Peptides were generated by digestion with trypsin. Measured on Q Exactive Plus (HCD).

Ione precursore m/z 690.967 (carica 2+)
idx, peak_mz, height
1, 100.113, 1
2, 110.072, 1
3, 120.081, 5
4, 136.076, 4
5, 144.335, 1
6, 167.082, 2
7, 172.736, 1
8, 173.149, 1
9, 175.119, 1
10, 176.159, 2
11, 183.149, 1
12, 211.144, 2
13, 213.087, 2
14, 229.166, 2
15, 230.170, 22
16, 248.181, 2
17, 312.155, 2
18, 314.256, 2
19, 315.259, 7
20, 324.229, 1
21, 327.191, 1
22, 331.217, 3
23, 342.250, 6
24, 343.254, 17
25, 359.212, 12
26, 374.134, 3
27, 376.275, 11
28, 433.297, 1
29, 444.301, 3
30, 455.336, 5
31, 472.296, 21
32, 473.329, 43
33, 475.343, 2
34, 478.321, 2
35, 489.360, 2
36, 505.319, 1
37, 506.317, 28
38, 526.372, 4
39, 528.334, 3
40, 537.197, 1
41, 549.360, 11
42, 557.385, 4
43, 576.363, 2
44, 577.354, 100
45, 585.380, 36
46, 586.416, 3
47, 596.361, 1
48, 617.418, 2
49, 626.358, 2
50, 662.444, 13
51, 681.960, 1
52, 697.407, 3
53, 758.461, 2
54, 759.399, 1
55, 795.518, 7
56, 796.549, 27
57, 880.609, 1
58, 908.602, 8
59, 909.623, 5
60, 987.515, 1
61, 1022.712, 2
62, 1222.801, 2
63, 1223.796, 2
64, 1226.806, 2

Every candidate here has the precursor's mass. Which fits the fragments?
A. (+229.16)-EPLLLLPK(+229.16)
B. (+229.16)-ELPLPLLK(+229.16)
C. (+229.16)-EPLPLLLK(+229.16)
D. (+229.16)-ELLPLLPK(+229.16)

(D)
Ion matches (b and y): 7 for A, 6 for B, 4 for C and 10 for D.

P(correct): 0.99
Fragment matches: 473.329: y2, 585.380: b3, 796.549: y5, 230.170: cleaved tag, 472.296: b2, 359.212: b1, 376.275: y1, 908.602: b6, 795.518: b5, 557.385: a3, 444.301: a2, 331.217: a1, 586.416: y3, 1022.712: y7, 681.960: p-H2O++, 880.609: a6, 324.229: internal LLP